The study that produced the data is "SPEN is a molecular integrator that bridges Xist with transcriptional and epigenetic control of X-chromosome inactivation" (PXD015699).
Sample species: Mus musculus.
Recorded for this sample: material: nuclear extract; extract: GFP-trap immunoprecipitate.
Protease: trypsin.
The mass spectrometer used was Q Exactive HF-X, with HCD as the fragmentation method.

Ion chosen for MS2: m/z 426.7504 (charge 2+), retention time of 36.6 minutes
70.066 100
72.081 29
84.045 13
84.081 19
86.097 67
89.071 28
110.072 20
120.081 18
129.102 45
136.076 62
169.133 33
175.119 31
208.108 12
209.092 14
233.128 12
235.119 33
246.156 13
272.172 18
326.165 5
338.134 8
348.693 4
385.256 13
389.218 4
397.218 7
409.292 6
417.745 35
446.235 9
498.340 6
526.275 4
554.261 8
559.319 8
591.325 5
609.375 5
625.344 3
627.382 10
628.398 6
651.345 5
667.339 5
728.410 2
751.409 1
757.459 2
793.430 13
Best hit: QPEILPR (prob. 99%)
Modifications: none
Elemental formula: C38H65N11O11
Share of listed intensity explained: 45%
Bonds covered: 5 of 6
Neutral mass: 851.486 Da
Order not shown by the fragments: Q1-P2
Matched peaks: 70.066 imm(P), 84.045 imm(E-H2O), 86.097 imm(L/I), 175.119 y1, 208.108 b2-H2O, 209.092 b2-NH3, 272.172 y2, 338.134 b3-NH3, 385.256 y3, 417.745 precursor-H2O(2+), 498.340 y4, 609.375 y5-H2O, 627.382 y5